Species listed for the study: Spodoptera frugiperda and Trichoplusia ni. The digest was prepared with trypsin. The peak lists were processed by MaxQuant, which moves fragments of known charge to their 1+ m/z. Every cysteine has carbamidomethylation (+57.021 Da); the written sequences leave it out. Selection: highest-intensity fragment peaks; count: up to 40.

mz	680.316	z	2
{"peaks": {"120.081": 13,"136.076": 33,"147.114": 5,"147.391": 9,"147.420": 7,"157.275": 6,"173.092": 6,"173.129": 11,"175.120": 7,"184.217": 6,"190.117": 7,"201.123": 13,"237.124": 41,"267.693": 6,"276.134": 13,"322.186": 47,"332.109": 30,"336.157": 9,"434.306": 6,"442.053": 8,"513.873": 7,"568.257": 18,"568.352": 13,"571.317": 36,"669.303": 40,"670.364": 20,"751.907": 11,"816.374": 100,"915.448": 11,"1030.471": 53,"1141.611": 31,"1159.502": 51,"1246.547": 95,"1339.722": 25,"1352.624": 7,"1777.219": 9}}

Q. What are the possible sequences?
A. ISEDVFTMDFR (0.99)

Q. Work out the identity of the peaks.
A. {"175.120": "y1", "322.186": "y2", "568.257": "y4", "669.303": "y5", "816.374": "y6", "915.448": "y7", "1030.471": "y8", "1159.502": "y9", "1246.547": "y10", "201.123": "b2", "173.129": "a2", "332.109": "internal-SED", "120.081": "immonium F"}

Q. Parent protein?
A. Tubby-like protein (LOC113499810, A0A7E5W6L2, Trichoplusia ni), residues 375 to 385.

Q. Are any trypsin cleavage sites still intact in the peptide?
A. No missed sites.

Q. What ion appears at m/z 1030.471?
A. At m/z 1030.471 the ion is y8, which denotes the last 8 residues (DVFTMDFR), charge 1+.